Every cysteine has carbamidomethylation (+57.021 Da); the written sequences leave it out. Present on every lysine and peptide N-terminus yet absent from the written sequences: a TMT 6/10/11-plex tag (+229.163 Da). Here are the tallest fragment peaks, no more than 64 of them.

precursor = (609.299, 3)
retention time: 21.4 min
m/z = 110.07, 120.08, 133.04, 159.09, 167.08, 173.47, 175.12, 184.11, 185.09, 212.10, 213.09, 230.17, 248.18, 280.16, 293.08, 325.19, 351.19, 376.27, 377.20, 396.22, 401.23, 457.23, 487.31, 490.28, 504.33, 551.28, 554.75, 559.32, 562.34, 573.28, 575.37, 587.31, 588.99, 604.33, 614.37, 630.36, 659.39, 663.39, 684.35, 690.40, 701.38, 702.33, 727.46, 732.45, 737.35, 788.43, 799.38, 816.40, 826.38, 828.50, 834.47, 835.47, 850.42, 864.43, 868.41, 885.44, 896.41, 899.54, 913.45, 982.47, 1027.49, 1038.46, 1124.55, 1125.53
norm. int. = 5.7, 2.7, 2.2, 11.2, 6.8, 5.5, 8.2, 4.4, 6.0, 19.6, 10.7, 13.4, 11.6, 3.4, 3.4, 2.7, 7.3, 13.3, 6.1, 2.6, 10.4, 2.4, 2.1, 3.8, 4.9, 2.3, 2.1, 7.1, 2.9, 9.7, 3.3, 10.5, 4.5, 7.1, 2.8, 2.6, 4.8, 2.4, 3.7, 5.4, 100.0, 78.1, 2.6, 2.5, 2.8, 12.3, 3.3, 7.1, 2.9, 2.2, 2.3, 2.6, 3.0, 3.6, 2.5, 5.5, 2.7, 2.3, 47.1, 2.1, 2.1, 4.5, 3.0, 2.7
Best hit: GNWDPNPDPNIAMR, probability 99%
PTMs: only the fixed ones | Calculated monoisotopic mass: 1824.8780 Da | Bond coverage: 11 of 13 | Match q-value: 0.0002 | From protein: D-amino-acid oxidase-like protein (CTHT_0037050, G0S7P3) | Species: Chaetomium thermophilum | Precursor neutral mass: 1824.875 Da | Order taken from the database: G1-N2, A12-M13
Fragment assignments:
imm W: 159.09
y1: 175.12
internal PN-CO: 184.11
internal DP-CO: 185.09
internal PN: 212.10
internal DP: 213.09
intact tag: 230.17
internal PNI: 325.19
y6^2+: 351.19
y3: 377.20
internal PNIA: 396.22
b2: 401.23
y8^2+: 457.23
y4: 490.28
a3: 559.32
b3: 587.31
y5: 604.33
y6-NH3: 684.35
y6: 701.38
b4: 702.33
b5: 799.38
y7: 816.40
b6-NH3: 896.41
precursor^2+: 913.45
y9: 1027.49
y10: 1124.55

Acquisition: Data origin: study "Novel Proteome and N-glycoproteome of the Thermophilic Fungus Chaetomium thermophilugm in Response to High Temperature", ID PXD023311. The sample was taken from Thermochaetoides thermophila. Mycelium ground in liquid nitrogen, phenol extraction, trypsin digestion, TMT-10plex labelling, high-pH reversed-phase fractionation; HILIC glycopeptide enrichment with PNGase F deglycosylation; nanoLC-MS/MS data-dependent acquisition on Orbitrap. The sample: strain: CGMCC 3.17990; material: mycelium; medium: CCM medium; time: 3 days growth; temperature: 30, 50 and 55 °C mixed in one TMT set; fraction: 14. The protease used was trypsin. Acquisition details: instrument Q Exactive Plus, fragmentation HCD.